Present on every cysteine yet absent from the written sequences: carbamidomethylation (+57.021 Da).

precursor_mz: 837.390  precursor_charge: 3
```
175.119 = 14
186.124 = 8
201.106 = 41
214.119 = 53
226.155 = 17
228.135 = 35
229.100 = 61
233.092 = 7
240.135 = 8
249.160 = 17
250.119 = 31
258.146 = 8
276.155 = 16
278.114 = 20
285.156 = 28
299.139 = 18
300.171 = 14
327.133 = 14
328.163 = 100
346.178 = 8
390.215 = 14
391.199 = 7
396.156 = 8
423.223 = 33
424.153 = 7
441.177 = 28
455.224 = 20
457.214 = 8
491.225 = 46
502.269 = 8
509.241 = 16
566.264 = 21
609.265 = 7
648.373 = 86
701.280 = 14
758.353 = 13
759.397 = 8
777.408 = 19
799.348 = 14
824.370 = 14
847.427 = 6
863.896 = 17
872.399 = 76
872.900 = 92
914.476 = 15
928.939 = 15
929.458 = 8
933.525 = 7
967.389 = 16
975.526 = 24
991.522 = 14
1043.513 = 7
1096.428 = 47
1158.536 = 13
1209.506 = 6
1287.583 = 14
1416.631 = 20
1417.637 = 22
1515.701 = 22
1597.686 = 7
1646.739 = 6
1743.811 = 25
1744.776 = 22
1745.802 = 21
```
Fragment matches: y2+ +EK 276.155, y3+ +F 423.223, y5+ +PK 648.373, y6+ +E 777.408, y7+ +H 914.476, y8+ +E 1043.513, y9+ +D 1158.536, y10+ +E 1287.583, y11+ +E 1416.631, y12+ +V 1515.701, y12++ 758.353, y13+ +M 1646.739, y14+ +P 1743.811, y14++ 872.399, y15++ +L 928.939, b2+ +[Carbamyl]-GL 214.119, b3+ +N 328.163, b4+ +Y 491.225, y2-H2O+ 258.146, y6-H2O+ 759.397, y14-NH3++ 863.896, a2+ 186.124, a3+ 300.171, internal PM-CO 201.106, internal PK 226.155, internal LN 228.135, internal PM 229.100, internal NY-CO 250.119, internal NY 278.114, internal YY-CO 299.139, internal YY 327.133, internal LNY 391.199, internal NYY 441.177, internal PMVE 457.214, internal EPKF 502.269, internal PMVEED 701.280, y14++ isotope 872.900, y11+ isotope 1417.637
Match: [Carbamyl]-GLNYYLPMVEEDEHEPKFEK
P(correct): 0.99
Elemental formula: C113H164N26O37S | Organism: Homo sapiens

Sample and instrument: organism=Homo sapiens. The sample: material: lung tissue; clinical group: adjacent non-tumor lung; method: label-free LC-MS/MS, Q Exactive, basic reversed-phase fractionation; fraction: bRPLC fraction 02. The digesting enzyme was trypsin. These are HCD spectra.